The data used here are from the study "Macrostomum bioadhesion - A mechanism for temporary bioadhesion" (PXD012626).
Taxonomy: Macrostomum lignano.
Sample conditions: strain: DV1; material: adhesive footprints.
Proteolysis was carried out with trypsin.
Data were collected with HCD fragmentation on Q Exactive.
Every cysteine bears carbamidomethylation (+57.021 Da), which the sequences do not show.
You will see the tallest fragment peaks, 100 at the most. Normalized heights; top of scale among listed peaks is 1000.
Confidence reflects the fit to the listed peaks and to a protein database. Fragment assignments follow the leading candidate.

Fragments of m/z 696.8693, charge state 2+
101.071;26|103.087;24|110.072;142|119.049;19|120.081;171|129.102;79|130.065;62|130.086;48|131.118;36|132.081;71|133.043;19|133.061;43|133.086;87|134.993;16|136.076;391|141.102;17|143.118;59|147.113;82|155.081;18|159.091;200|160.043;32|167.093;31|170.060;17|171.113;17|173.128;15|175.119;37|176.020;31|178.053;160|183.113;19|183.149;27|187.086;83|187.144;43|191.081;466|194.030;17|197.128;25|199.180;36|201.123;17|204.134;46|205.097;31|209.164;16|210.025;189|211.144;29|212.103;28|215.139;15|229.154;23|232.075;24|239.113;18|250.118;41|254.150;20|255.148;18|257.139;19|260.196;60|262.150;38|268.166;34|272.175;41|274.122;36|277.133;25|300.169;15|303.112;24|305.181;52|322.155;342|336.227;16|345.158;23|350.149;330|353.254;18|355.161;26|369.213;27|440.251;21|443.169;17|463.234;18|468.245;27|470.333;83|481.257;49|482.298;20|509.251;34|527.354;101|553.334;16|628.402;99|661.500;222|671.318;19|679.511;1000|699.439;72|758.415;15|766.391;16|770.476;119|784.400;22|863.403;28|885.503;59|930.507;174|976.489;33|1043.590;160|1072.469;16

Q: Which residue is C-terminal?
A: Residue: lysine (K).

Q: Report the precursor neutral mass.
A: It is 1391.724 Da, since (m/z − 1.00728) × 2 gives that value.

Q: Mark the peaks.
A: 147.11 y1 +K; 260.20 y2 +I; 470.33 y4 +PL; 527.35 y5 +G; 628.40 y6 +T; 699.44 y7 +A; 770.48 y8 +A; 930.51 y9 +C; 1043.59 y10 +L; 350.15 b2 +YW; 463.23 b3 +L; 129.10 y1-H2O; 130.09 y1-NH3; 322.16 a2; 268.17 int GPL; 303.11 int CAA; 345.16 int LCA; 369.21 int TGPL; 133.04 imm C(cam); 136.08 imm Y; 159.09 imm W

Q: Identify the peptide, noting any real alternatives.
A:
1. YWLCAATGPLIK: 99%

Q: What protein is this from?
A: Small ribosomal subunit protein RACK1 (A0A1I8HXC9), residues 245 to 256; the same sequence is also encoded elsewhere (other genes: 3).